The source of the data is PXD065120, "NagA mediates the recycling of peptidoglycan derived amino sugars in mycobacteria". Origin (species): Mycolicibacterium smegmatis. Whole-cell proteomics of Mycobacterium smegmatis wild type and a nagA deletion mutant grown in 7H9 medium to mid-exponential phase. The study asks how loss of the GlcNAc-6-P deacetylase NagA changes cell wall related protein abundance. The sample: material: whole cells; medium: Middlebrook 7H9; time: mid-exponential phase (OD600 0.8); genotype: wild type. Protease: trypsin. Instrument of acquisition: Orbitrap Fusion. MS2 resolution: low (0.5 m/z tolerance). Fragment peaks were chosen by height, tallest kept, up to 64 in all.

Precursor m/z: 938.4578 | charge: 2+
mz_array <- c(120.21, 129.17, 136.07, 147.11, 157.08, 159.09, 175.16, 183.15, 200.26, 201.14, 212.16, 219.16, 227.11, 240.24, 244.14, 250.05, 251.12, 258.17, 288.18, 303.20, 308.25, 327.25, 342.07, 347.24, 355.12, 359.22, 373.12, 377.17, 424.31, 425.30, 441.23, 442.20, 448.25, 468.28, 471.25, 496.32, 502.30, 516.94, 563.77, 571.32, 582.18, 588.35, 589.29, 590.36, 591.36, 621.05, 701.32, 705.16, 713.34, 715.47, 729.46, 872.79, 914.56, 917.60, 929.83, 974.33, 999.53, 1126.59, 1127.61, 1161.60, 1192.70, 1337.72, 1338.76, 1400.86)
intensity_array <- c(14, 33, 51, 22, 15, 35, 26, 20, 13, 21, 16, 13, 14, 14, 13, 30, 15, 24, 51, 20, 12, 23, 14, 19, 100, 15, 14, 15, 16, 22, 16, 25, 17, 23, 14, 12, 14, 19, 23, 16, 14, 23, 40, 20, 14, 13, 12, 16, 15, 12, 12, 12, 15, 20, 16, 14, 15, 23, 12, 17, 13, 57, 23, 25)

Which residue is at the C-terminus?
R, that is, arginine.

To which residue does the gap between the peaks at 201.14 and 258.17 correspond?
It works out to 57.03, which fits glycine (G) (residue mass 57.02).

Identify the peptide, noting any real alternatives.
EAGFAPAAEDSTGAVVDIR
Reliability: 99%

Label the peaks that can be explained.
y2 (288.18), y1 (175.16), y14 (1400.86), b3 (258.17), b2 (201.14), b2-H2O (183.15), y9 (917.60), y10++ (516.94), a5 (448.25), y11 (1161.60), y1-H2O (157.08), a4 (377.17), immonium F (120.21), b3-H2O (240.24), y4 (502.30), y7 (729.46), b8 (715.47)

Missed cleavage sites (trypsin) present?
No missed sites.

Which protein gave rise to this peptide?
Helicase XPB/Ssl2 N-terminal domain-containing protein (MSMEI_5554, I7GFN0), residues 615 to 633.

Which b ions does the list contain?
b2, b3 and b8.

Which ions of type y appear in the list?
y1, y2, y4, y7, y9, y10, y11 and y14.